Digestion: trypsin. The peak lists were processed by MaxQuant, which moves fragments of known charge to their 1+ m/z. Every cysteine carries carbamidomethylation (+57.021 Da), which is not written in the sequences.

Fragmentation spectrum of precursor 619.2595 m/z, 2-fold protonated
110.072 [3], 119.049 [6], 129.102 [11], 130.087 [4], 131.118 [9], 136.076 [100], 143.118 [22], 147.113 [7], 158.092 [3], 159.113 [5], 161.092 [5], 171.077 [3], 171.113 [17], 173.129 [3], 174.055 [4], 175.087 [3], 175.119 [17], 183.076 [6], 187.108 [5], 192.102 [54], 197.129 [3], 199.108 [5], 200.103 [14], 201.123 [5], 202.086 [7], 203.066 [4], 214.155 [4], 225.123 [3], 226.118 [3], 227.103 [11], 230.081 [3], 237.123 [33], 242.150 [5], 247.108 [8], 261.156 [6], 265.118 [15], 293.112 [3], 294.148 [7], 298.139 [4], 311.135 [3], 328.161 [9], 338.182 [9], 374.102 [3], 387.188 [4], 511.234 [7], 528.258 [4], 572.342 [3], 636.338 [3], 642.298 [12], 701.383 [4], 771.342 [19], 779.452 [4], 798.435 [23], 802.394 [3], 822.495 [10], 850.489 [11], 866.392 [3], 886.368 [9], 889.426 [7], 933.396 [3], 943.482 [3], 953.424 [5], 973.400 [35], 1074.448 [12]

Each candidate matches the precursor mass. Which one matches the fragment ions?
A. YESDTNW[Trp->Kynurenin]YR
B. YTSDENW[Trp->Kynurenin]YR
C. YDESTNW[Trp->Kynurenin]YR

Candidate B, YTSDENW[Trp->Kynurenin]YR.

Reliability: 90%
Interpreted peaks:
m/z 136.076: immonium Y
m/z 158.092: y(1)-NH3
m/z 175.119: y(1)
m/z 203.066: int. SD
m/z 237.123: a(2)
m/z 247.108: b(2)-H2O
m/z 265.118: b(2)
m/z 338.182: y(2)
m/z 511.234: y(3)-NH3
m/z 528.258: y(3)
m/z 642.298: y(4)
m/z 771.342: y(5)
m/z 886.368: y(6)
m/z 973.400: y(7)
m/z 1074.448: y(8)